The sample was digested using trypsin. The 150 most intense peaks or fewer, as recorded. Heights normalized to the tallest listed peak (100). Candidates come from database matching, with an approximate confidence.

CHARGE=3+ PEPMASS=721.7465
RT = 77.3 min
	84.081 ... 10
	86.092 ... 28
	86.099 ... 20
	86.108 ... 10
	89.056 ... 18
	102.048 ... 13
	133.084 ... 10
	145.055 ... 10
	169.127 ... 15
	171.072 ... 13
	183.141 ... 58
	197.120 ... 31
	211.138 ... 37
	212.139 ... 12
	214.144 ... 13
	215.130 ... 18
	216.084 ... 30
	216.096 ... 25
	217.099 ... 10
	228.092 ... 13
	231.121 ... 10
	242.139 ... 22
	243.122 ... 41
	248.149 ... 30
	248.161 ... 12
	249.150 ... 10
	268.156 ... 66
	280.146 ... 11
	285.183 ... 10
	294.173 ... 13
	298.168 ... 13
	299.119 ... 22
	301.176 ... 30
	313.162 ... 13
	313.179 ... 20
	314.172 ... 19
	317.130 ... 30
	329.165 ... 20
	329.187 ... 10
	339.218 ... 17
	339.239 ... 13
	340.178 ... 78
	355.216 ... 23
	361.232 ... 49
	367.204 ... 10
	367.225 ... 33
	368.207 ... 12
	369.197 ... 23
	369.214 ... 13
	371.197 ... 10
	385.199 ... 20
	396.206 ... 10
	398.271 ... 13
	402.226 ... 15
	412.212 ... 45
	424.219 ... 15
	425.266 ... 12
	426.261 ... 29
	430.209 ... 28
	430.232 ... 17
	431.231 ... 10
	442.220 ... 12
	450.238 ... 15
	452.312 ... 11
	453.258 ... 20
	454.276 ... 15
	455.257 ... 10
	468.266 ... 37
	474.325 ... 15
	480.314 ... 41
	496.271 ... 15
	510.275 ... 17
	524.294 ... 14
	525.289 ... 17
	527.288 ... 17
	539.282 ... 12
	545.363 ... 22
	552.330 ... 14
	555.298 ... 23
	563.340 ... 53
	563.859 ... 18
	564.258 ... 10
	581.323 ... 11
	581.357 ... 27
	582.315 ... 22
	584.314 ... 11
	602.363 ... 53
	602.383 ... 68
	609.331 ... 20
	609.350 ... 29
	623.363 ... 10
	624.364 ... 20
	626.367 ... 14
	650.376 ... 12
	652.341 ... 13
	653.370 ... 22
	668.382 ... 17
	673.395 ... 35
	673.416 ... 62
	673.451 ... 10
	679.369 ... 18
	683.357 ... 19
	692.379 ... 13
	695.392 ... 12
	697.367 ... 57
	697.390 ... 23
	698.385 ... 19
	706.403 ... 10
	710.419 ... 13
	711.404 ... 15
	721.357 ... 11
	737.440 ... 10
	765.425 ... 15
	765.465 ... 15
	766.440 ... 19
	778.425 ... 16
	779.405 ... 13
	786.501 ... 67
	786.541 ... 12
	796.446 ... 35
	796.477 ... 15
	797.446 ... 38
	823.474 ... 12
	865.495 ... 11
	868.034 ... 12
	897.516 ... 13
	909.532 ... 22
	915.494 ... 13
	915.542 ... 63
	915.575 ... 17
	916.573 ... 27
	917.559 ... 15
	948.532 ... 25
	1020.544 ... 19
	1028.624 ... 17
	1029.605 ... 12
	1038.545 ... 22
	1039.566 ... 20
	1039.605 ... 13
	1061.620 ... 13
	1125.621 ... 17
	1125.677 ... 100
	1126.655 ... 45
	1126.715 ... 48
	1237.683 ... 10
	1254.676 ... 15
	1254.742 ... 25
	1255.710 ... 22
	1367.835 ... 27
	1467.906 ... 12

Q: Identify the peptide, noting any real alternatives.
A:
- SGAITPVAVLEPIEIAGAIITK | 99%

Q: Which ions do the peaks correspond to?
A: 84.081 imm. K-17 | 86.099 imm. L/I | 216.096 b3 | 248.161 y2 | 369.214 TPVA internal | 412.212 b5-18 | 430.232 b5 | 474.325 y4 | 480.314 PVAVL internal | 527.288 b6 | 545.363 y5 | 563.340 y11(2+) | 581.323 PIEIAG internal | 602.383 y6 | 673.416 y7 | 679.369 b8-18 | 697.390 b8 | 778.425 b9-18 | 786.501 y8 | 796.446 b9 | 909.532 b10 | 915.542 y9 | 1028.624 y10 | 1029.605 y21-18(2+) | 1125.677 y11 | 1237.683 y12-17 | 1254.742 y12 | 1367.835 y13

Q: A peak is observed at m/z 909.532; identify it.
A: The ion b10 gives the peak at m/z 909.532; it corresponds to the first 10 residues (SGAITPVAVL), charge 1+.

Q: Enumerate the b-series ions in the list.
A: b3, b5, b6, b8, b9 and b10.